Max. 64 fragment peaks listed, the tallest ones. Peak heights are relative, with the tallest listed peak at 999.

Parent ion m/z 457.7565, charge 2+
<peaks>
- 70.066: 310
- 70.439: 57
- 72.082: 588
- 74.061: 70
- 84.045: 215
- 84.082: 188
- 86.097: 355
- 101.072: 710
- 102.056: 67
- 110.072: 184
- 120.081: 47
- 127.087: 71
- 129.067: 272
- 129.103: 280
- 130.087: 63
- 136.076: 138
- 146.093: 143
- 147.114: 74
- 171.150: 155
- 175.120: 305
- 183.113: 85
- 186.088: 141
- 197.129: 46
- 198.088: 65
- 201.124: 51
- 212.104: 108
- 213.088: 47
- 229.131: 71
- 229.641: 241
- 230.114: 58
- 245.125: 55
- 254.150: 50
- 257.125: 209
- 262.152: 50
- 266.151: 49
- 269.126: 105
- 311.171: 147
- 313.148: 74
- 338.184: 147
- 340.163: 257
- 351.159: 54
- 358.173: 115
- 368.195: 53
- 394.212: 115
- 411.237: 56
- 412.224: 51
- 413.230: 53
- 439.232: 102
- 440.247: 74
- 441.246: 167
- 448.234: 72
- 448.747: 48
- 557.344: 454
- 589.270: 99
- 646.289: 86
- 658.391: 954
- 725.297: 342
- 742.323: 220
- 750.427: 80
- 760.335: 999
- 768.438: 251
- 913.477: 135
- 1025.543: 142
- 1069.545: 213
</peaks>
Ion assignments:
* 175.120 = y(1)
* 262.152 = y(2)
* 229.641 = y(4)²⁺
* 557.344 = y(5)
* 658.391 = y(6)
* 129.067 = b(2)
* 257.125 = b(3)
* 358.173 = b(4)
* 245.125 = y(2)-NH3
* 441.246 = y(4)-NH3
* 768.438 = y(7)-H2O
* 413.230 = y(8)-H2O²⁺
* 340.163 = b(4)-H2O
* 439.232 = b(5)-H2O
* 101.072 = a(2)
* 229.131 = a(3)
* 183.113 = TV-H2O internal
* 186.088 = GQ internal
* 197.129 = VP internal
* 201.124 = TV internal
* 212.104 = QT-H2O internal
* 230.114 = QT internal
* 70.066 = P immonium
* 72.082 = V immonium
* 74.061 = T immonium
* 84.045 = Q-NH3 immonium
Proposed peptide: AGQTVPVSR
Chance of being right: 99%
PTMs: none
Error: +0.3 ppm
Matched intensity: 53%
Bond coverage: 6 of 8
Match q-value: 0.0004
Neutral mass: 913.498 Da
Order taken from the database: A1-G2, P6-V7

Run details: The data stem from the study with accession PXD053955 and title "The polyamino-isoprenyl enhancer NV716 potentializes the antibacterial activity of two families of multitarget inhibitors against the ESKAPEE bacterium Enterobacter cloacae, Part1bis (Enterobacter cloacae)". Sample species: Enterobacter cloacae. The proteins had been digested by trypsin. Instrument of acquisition: Q Exactive Plus. These are deconvoluted peaks, so an ion of higher charge, the precursor included, can appear at its 1+ m/z.